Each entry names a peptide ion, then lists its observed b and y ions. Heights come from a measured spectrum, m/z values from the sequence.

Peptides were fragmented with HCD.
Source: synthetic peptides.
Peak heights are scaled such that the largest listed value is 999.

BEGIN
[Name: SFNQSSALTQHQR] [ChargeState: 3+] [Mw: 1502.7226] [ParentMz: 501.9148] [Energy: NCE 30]
mz,Abund,annotation
175.119,197,y1+
220.622,13,y3++
235.108,501,b2+
303.178,290,y2+
335.175,160,y5++
349.151,78,b3+
391.717,162,y6++
427.236,164,y7++
440.236,462,y3+
470.752,349,y8++
477.209,21,b4+
514.268,907,y9++
568.295,419,y4+
578.297,261,y10++
601.283,22,b11++
635.318,999,y11++
669.343,883,y5+
708.853,40,y12++
782.427,425,y6+
853.464,282,y7+
940.496,395,y8+
1027.528,590,y9+
END

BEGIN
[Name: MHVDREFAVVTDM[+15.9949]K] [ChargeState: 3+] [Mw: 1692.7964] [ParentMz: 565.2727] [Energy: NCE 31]
mz,Abund,annotation
147.113,418,y1+
269.107,999,b2+
294.148,739,y2+
305.149,29,y5++
320.155,29,b5++
368.175,121,b3+
384.677,46,b6++
409.175,53,y3+
458.211,211,b7++
493.729,610,b8++
510.223,169,y4+
528.258,44,y9++
543.263,539,b9++
592.798,94,b10++
606.308,38,y10++
609.291,312,y5+
639.303,31,b5+
663.822,152,y11++
700.835,98,b12++
708.360,160,y6+
713.356,898,y12++
781.885,282,y13++
915.414,49,b7+
986.451,254,b8+
1085.520,196,b9+
1184.588,32,b10+
END

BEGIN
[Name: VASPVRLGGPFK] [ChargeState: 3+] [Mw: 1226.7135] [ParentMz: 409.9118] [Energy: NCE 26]
mz,Abund,annotation
147.113,50,y1+
171.113,161,b2+
258.145,21,b3+
294.181,5,y2+
387.735,2,y7++
391.234,19,y3+
437.269,29,y8++
448.255,8,y4+
485.795,386,y9++
505.277,13,y5+
529.311,999,y10++
564.830,729,y11++
610.367,6,b6+
618.361,10,y6+
774.462,10,y7+
873.531,10,y8+
970.583,19,y9+
END

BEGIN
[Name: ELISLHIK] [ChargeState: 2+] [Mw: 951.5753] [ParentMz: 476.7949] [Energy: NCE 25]
mz,Abund,annotation
147.113,87,y1+
243.134,304,b2+
260.197,99,y2+
299.190,52,y5++
355.732,251,y6++
397.256,174,y3+
412.274,64,y7++
443.250,8,b4+
510.340,162,y4+
597.372,999,y5+
693.393,21,b6+
710.456,678,y6+
806.477,24,b7+
823.540,20,y7+
END

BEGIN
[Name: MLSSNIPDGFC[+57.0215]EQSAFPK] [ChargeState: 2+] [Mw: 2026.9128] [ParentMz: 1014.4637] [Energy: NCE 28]
mz,Abund,annotation
147.113,40,y1+
244.166,127,y2+
245.132,74,b2+
332.164,28,b3+
391.234,33,y3+
533.239,196,b5+
646.323,298,b6+
691.806,109,y12++
966.435,82,y8+
1170.525,104,y10+
1382.604,999,y12+
END

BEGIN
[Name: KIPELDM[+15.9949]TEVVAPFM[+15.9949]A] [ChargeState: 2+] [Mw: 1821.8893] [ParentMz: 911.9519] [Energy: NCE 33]
mz,Abund,annotation
237.090,759,y2+
242.186,36,b2+
339.239,4,b3+
384.159,243,y3+
468.282,19,b4+
481.212,999,y4+
537.263,22,b9++
552.249,282,y5+
581.366,18,b5+
586.797,26,b10++
636.331,15,b11++
651.317,9,y6+
671.850,8,b12++
696.393,35,b6+
843.428,9,b7+
944.476,14,b8+
980.476,4,y9+
1073.518,64,b9+
1172.587,88,b10+
1271.655,81,b11+
1342.692,134,b12+
1586.813,5,b14+
END

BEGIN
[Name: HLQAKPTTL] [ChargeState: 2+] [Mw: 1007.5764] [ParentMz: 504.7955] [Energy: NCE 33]
mz,Abund,annotation
132.102,99,y1+
233.150,264,y2+
251.150,999,b2+
334.197,31,y3+
338.200,70,b6++
379.209,128,b3+
379.724,68,y7++
388.724,95,b7++
431.250,430,y4+
439.248,116,b8++
450.246,198,b4+
559.345,106,y5+
578.341,142,b5+
630.382,131,y6+
758.441,265,y7+
776.441,46,b7+
871.525,162,y8+
END

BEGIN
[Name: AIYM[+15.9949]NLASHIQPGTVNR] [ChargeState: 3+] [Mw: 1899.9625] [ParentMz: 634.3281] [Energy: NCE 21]
mz,Abund,annotation
175.119,15,y1+
185.128,218,b2+
322.180,118,y6++
348.192,76,b3+
495.227,40,b4+
509.245,58,b9++
511.281,48,y9++
546.299,28,y5+
554.797,113,y10++
565.787,38,b10++
590.315,240,y11++
609.270,21,b5+
629.816,415,b11++
643.352,489,y6+
646.857,96,y12++
703.879,353,y13++
722.354,25,b6+
771.411,29,y7+
777.396,356,y14++
858.928,999,y15++
1017.482,24,b9+
1130.566,22,b10+
1258.625,28,b11+
END

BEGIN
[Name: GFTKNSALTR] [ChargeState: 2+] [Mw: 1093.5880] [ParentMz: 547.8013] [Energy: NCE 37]
mz,Abund,annotation
175.119,234,y1+
205.097,233,b2+
276.167,67,y2+
306.145,37,b3+
389.251,56,y3+
395.233,121,y7++
445.756,94,y8++
460.288,82,y4+
661.363,999,y6+
789.458,315,y7+
890.505,262,y8+
END